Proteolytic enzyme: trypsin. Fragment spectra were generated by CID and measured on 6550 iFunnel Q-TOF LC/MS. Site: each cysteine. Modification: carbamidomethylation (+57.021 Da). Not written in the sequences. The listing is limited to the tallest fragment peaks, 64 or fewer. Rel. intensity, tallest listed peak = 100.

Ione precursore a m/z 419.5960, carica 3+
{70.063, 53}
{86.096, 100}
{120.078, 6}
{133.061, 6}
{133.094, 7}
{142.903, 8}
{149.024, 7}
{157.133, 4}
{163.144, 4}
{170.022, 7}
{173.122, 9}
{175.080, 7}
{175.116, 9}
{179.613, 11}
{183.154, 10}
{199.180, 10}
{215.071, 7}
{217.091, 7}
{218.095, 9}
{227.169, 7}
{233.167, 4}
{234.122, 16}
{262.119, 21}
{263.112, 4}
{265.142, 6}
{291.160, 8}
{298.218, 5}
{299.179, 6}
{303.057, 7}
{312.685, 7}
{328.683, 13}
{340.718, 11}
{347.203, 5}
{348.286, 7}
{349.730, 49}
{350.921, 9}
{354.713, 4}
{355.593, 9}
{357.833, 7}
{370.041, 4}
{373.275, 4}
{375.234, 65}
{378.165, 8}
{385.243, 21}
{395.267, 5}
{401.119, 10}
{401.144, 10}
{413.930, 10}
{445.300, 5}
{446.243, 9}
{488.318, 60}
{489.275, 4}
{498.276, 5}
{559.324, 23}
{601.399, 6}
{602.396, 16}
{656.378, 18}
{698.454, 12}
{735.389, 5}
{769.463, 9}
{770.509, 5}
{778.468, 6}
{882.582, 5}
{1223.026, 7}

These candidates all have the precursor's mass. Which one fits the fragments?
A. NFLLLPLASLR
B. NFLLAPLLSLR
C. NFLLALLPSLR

(B)

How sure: high
Matched peaks:
175.116,y1
375.234,y3
488.318,y4
601.399,y5
698.454,y6
349.730,y6²⁺
385.243,y7²⁺
882.582,y8
262.119,b2
559.324,b5
656.378,b6
769.463,b7
234.122,a2
347.203,a3
395.267,internal LLAP
70.063,imm. P
86.096,imm. L/I
120.078,imm. F